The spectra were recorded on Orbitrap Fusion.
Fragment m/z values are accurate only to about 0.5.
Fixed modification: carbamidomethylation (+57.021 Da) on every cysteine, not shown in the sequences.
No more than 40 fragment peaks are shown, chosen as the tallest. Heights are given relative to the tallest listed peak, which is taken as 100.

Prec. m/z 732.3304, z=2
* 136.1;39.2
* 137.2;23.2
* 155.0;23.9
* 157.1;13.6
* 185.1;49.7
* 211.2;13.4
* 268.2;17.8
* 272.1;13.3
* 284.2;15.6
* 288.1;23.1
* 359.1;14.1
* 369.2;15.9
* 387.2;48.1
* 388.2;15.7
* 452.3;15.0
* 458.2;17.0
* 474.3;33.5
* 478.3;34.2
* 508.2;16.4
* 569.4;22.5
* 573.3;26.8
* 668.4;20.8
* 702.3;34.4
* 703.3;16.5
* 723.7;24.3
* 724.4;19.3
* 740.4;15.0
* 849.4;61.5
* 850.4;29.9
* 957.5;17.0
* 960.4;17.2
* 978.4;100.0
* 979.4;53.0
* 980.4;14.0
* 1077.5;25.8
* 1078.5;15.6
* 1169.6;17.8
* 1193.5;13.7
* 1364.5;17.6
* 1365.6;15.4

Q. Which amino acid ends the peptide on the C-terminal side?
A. Arginine, written R.

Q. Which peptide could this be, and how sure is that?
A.
  VGDDVEFEVSSDR[Label:13C(6)15N(4)], high

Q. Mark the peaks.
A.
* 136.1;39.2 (none)
* 137.2;23.2 (none)
* 155.0;23.9 (none)
* 157.1;13.6 (b2)
* 185.1;49.7 (y1)
* 211.2;13.4 (none)
* 268.2;17.8 (none)
* 272.1;13.3 (b3)
* 284.2;15.6 (none)
* 288.1;23.1 (none)
* 359.1;14.1 (a4)
* 369.2;15.9 (b4-H2O or y3-H2O)
* 387.2;48.1 (y3 or b4)
* 388.2;15.7 (none)
* 452.3;15.0 (none)
* 458.2;17.0 (a5)
* 474.3;33.5 (y4)
* 478.3;34.2 (none)
* 508.2;16.4 (none)
* 569.4;22.5 (none)
* 573.3;26.8 (y5)
* 668.4;20.8 (none)
* 702.3;34.4 (y6)
* 703.3;16.5 (y6 13C)
* 723.7;24.3 (none)
* 724.4;19.3 (none)
* 740.4;15.0 (none)
* 849.4;61.5 (y7)
* 850.4;29.9 (y7 13C)
* 957.5;17.0 (none)
* 960.4;17.2 (y8-H2O)
* 978.4;100.0 (y8)
* 979.4;53.0 (y8 13C)
* 980.4;14.0 (none)
* 1077.5;25.8 (y9 or b10)
* 1078.5;15.6 (none)
* 1169.6;17.8 (none)
* 1193.5;13.7 (none)
* 1364.5;17.6 (y12)
* 1365.6;15.4 (y12 13C)

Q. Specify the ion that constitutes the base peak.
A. Ion: y8. m/z: 978.4. Corresponds to the last 8 residues (EFEVSSDR), charge 1+.

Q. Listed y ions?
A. y1, y4, y5, y6, y7, y8 and y12.